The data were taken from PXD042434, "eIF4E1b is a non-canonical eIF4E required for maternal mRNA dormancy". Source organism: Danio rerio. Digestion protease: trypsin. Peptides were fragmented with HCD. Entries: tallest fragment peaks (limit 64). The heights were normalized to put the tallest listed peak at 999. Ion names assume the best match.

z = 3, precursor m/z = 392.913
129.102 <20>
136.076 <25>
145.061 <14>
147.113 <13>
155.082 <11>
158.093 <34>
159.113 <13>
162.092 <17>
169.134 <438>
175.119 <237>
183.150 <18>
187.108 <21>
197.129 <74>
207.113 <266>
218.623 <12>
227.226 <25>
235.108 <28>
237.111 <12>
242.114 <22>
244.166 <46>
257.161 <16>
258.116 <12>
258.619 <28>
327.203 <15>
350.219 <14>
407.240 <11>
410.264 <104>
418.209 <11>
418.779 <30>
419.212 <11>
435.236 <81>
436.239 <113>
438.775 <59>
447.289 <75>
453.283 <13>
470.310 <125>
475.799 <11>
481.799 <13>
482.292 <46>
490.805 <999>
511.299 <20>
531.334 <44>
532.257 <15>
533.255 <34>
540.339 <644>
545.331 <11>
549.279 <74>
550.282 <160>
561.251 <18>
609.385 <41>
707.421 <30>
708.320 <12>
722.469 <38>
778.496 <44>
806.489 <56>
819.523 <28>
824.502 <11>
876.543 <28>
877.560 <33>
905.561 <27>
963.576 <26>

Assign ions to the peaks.
175.119,y1 +R
470.310,y4 +PVV
418.779,y7^2 +PLR
447.289,y8^2 +G
490.805,y9^2 +S
540.339,y10^2 +V
197.129,b2 +PV
707.421,b7
158.093,y1-17
257.161,y2-17
453.283,y4-17
609.385,y5-17
722.469,y6-17
819.523,y7-17
410.264,y7-17^2
876.543,y8-17
438.775,y8-17^2
963.576,y9-17
481.799,y9-18^2
482.292,y9-17^2
531.334,y10-18^2
169.134,a2
145.061,internal-SG
155.082,internal-GP
159.113,internal-VS-28
187.108,internal-VS
242.114,internal-SGP

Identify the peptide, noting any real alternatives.
PVSGPLRPVVR
Est. probability: 99%
Other contenders: nothing close

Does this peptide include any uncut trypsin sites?
No, none.